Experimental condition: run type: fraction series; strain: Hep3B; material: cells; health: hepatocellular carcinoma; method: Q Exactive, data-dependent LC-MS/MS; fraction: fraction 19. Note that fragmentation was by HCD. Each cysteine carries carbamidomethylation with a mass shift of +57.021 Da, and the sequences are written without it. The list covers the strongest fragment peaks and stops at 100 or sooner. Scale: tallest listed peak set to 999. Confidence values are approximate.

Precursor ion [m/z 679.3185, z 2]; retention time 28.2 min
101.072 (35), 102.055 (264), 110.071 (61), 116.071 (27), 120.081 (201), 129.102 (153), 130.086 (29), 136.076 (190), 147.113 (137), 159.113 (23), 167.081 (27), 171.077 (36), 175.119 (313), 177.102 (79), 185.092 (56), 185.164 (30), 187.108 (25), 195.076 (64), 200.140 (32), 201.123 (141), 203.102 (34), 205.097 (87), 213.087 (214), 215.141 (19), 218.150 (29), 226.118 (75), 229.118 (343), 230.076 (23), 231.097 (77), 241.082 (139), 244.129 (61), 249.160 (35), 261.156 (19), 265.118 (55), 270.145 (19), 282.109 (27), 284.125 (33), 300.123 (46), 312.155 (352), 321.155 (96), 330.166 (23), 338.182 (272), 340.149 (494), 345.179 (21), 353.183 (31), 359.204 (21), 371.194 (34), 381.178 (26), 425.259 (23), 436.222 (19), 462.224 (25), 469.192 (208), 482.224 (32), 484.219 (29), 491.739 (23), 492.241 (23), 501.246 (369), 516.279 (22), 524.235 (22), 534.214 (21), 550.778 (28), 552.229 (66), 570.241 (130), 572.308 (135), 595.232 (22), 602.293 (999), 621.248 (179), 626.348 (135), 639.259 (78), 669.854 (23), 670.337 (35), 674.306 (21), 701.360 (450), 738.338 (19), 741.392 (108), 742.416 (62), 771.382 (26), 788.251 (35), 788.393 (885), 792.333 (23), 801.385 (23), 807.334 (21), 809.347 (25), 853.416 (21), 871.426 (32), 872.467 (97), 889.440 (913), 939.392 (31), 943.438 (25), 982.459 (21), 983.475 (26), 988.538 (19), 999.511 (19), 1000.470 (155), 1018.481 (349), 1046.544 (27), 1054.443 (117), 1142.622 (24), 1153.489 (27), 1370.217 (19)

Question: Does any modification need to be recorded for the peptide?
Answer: Yes, the peptide is modified: cyclisation to pyroglutamate on the N-terminus.

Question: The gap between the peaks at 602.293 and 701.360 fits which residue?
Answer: For a gap of 99.067, the match is valine (V), with residue mass 99.068.

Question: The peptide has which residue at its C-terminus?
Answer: Arginine, R.

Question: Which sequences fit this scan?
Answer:
1. [-17.0265]-QEVETSVTYYR, probability 0.99

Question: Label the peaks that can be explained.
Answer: [(175.119, "y1"), (338.182, "y2"), (501.246, "y3"), (602.293, "y4"), (701.360, "y5"), (788.393, "y6"), (889.440, "y7"), (1018.481, "y8"), (241.082, "b2"), (340.149, "b3"), (469.192, "b4"), (570.241, "b5"), (321.155, "y2-NH3"), (484.219, "y3-NH3"), (871.426, "y7-H2O"), (436.222, "y7-H2O++"), (1000.470, "y8-H2O"), (552.229, "b5-H2O"), (639.259, "b6-H2O"), (213.087, "a2"), (312.155, "a3"), (159.113, "internal-SV-CO"), (187.108, "internal-SV"), (201.123, "internal-VT"), (203.102, "internal-ET-CO"), (229.118, "internal-EV"), (231.097, "internal-ET"), (265.118, "internal-TY"), (330.166, "internal-VET"), (101.072, "Imm-Q"), (102.055, "Imm-E"), (136.076, "Imm-Y")]

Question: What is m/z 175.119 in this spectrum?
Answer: m/z 175.119: y1, the last residue (R), charge 1+.

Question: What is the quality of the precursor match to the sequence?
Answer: The computed m/z is 679.3172; the error is therefore +2.0 ppm.

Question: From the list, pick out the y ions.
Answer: y1, y2, y3, y4, y5, y6, y7 and y8.

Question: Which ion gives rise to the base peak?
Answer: The peak at m/z 602.293 is the ion y4, which here means the last 4 residues (TYYR), charge 1+.